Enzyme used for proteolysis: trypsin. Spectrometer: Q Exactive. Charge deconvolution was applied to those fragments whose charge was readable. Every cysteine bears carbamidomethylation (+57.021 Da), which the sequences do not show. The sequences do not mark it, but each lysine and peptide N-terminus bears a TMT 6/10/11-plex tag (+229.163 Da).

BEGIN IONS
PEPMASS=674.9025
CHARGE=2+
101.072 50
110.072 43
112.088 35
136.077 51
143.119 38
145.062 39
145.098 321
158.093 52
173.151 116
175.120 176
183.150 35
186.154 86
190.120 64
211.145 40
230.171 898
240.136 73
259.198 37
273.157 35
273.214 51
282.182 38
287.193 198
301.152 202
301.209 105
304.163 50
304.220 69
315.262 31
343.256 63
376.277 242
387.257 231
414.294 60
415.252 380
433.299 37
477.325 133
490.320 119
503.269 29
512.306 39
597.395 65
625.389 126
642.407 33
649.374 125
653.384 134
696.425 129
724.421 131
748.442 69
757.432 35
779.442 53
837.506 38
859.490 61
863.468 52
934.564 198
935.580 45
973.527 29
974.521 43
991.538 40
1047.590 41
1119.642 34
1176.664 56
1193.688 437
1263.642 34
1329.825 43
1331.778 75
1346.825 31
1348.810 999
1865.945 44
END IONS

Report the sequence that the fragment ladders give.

The precursor, m/z 674.9025 with charge state 2+, has neutral mass 1347.790 Da.

y ions read from the C-terminal end; the starting point is water plus a proton (19.018):
y1 376.277: +357.259 = K(+229.16)
y2 490.320: +114.043 = N
y3 653.384: +163.064 = Y
y4 724.421: +71.037 = A
y5 837.506: +113.085 = L/I
y6 934.564: +97.058 = P
From the last y ion to the intact peptide (MH+): 414.23 = a gap, perhaps A + N, or G + Q, after taking off the terminal +229.16

The b-ion series, read from the N-terminus, with a start of 1.007 (one proton):
b1 287.193: +286.186 = G with the terminal +229.16
b2 415.252: +128.059 = Q
b3 512.306: +97.054 = P
b4 625.389: +113.083 = L/I
b5 696.425: +71.036 = A
b6 859.490: +163.065 = Y
b7 973.527: +114.037 = N
Remainder from the last b ion to MH+ minus water: 357.26 = K(+229.16)

Sequence matched: GQPLAYNK (theoretical mass 1347.792 Da). The steps do not tell L from I, so the letters chosen there are not shown by the ladders.

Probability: 99%
Fragment assignments: {"101.07": "imm. Q", "136.08": "imm. Y", "230.17": "tag ion", "259.20": "a1", "282.18": "int PLA", "287.19": "b1", "376.28": "y1", "387.26": "a2", "415.25": "b2", "490.32": "y2", "512.31": "b3", "597.40": "a4", "625.39": "b4", "653.38": "y3", "696.43": "b5", "724.42": "y4", "837.51": "y5", "859.49": "b6", "934.56": "y6", "973.53": "b7", "1348.81": "parent"}